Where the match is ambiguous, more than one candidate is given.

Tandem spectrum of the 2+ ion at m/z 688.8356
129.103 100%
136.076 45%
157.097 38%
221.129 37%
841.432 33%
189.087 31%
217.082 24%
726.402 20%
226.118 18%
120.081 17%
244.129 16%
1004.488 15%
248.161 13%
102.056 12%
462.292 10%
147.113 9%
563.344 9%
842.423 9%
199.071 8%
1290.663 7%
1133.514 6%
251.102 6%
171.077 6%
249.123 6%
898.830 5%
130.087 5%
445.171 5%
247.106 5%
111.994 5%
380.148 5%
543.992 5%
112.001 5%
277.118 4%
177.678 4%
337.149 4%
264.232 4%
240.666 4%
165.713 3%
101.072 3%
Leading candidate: GVSEYN(+0.98)YTTLTK
Confidence in the match: near certain, 99%
Molecular formula: C61H93N13O23; Theoretical neutral mass: 1375.6507 Da; Precursor mass error: +4.3 ppm; Explained intensity: 74%; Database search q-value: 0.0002; Protein: Rhodanese-like protein (TPE_1762, S6A497); Residues: 91-102; Neutral mass: 1375.657 Da; Residues whose order the peaks leave open: G1-V2, T9-L10
Ions assigned:
129.103: a2
136.076: immonium Y
157.097: b2
841.432: y7
189.087: internal SE-CO
217.082: internal SE
726.402: y6
226.118: b3-H2O
244.129: b3
1004.488: y8
248.161: y2
102.056: immonium E
462.292: y4
147.113: y1
563.344: y5
199.071: internal SE-H2O
130.087: y1-NH3
380.148: internal SEY

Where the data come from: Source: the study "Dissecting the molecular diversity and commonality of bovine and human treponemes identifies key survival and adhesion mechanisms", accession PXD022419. The sample: organism: Treponema pedis; material: cell pellet. Protein digestion was performed with trypsin. Note that the instrument was Q Exactive.